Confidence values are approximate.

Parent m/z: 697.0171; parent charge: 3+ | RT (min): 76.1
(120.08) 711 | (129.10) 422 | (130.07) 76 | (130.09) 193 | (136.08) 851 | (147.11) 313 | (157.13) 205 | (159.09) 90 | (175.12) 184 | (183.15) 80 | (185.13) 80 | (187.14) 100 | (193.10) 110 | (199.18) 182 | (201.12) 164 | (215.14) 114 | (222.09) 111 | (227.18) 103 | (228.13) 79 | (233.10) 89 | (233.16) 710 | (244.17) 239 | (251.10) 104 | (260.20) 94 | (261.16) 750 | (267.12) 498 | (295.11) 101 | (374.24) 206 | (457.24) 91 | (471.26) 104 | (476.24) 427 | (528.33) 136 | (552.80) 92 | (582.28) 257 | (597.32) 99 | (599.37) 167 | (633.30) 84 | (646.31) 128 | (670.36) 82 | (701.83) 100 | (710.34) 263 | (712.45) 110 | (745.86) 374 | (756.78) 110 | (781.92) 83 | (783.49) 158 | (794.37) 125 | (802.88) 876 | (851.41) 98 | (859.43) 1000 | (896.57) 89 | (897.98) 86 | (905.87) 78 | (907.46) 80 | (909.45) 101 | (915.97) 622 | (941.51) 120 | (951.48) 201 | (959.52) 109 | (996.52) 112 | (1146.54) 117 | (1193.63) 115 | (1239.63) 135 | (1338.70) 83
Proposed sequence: MYTNQLVGWHLINMGSPK
Conf.: probable, 90%
Precursor error: +0.5 ppm
Backbone bonds with an ion: 8 of 17
Source protein: ferroxidase (f5, A0A8C4P120)
Location: 1589-1606
Organism: Dicentrarchus labrax
Peak annotations:
(120.08) 711 "?" | (129.10) 422 "y1-H2O" | (130.07) 76 "?" | (130.09) 193 "y1-NH3" | (136.08) 851 "imm(Y)" | (147.11) 313 "y1" | (157.13) 205 "?" | (159.09) 90 "imm(W)" | (175.12) 184 "?" | (183.15) 80 "?" | (185.13) 80 "?" | (187.14) 100 "?" | (193.10) 110 "?" | (199.18) 182 "?" | (201.12) 164 "?" | (215.14) 114 "?" | (222.09) 111 "?" | (227.18) 103 "?" | (228.13) 79 "?" | (233.10) 89 "?" | (233.16) 710 "?" | (244.17) 239 "y2" | (251.10) 104 "?" | (260.20) 94 "?" | (261.16) 750 "?" | (267.12) 498 "a2" | (295.11) 101 "b2" | (374.24) 206 "?" | (457.24) 91 "internal TNQL" | (471.26) 104 "?" | (476.24) 427 "?" | (528.33) 136 "?" | (552.80) 92 "?" | (582.28) 257 "?" | (597.32) 99 "?" | (599.37) 167 "?" | (633.30) 84 "y6" | (646.31) 128 "?" | (670.36) 82 "?" | (701.83) 100 "?" | (710.34) 263 "?" | (712.45) 110 "?" | (745.86) 374 "?" | (756.78) 110 "?" | (781.92) 83 "y14-NH3 2+" | (783.49) 158 "?" | (794.37) 125 "?" | (802.88) 876 "?" | (851.41) 98 "b14 2+" | (859.43) 1000 "?" | (896.57) 89 "?" | (897.98) 86 "y16 2+" | (905.87) 78 "?" | (907.46) 80 "?" | (909.45) 101 "?" | (915.97) 622 "?" | (941.51) 120 "?" | (951.48) 201 "?" | (959.52) 109 "?" | (996.52) 112 "y9" | (1146.54) 117 "?" | (1193.63) 115 "?" | (1239.63) 135 "y11" | (1338.70) 83 "y12"
Probable co-eluting peptide: RPYTVAIASYALALAGKAPR (3+), giving y1 (175.12); y6 (599.37); y8 (783.49); y9 (896.57); b9 (959.52); b11 (1193.63)

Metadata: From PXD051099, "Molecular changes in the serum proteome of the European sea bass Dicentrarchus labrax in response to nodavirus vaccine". Species of origin: Dicentrarchus labrax. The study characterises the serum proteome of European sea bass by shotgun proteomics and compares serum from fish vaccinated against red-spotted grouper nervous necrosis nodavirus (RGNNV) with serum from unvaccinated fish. Sample conditions: material: blood serum. The proteins had been digested by trypsin. Recorded on Orbitrap Exploris 480.